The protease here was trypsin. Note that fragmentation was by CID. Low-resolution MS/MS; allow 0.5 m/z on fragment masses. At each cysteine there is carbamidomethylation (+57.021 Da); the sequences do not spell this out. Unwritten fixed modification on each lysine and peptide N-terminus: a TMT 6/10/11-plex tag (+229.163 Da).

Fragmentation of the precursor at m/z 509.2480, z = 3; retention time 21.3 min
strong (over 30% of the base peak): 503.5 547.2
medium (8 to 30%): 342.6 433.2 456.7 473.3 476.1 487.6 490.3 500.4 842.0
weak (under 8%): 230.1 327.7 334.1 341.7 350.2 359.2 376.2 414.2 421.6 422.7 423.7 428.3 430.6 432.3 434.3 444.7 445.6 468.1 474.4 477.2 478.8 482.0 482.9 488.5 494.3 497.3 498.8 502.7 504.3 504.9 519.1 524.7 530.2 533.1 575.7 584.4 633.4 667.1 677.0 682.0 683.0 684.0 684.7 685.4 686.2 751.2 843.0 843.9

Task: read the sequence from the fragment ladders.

Neutral mass 1524.722 Da (precursor m/z 509.2480, 3+).

We read the y series from the C-terminus, starting from water plus a proton (19.018):
y1 376.2: +357.2 = K(+229.16)
y2 433.2: +57.0 = G
y3 547.2: +114.0 = N
Subtracting the last y ion from MH+: 978.5 = unidentified residues

With a proton (1.007) as the starting point, the b ladder from the N-terminus reads:
b2 519.1: +518.1 = maybe C(+57.02) + E, after taking off the terminal +229.16; order not shown
b3 682.0: +162.9 = Y
b4 842.0: +160.0 = C(+57.02)

Joining the ladders at b 842.0 and y 547.2: 137.5 = H

The steps fix [gap 518.1]YCHNGK, where a mass stands for residues that they leave open.

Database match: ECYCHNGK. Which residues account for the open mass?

[+229.1629]-EC[+57.0215] accounts for the 518.1 gap (calc. 518.236).
Whole peptide: calculated 1524.722 Da, measured 1524.722.

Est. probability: 0.99
Explained peaks: 342.6 = y4++ | 376.2 = y1 | 422.7 = y5++ | 433.2 = y2 | 434.3 = y2 13C | 490.3 = b5++ | 503.5 = p-H2O+++ | 519.1 = b2 | 530.2 = y3-NH3 | 547.2 = y3 | 584.4 = y7++ | 682.0 = b3 | 683.0 = b3 13C | 842.0 = b4 | 843.0 = b4 13C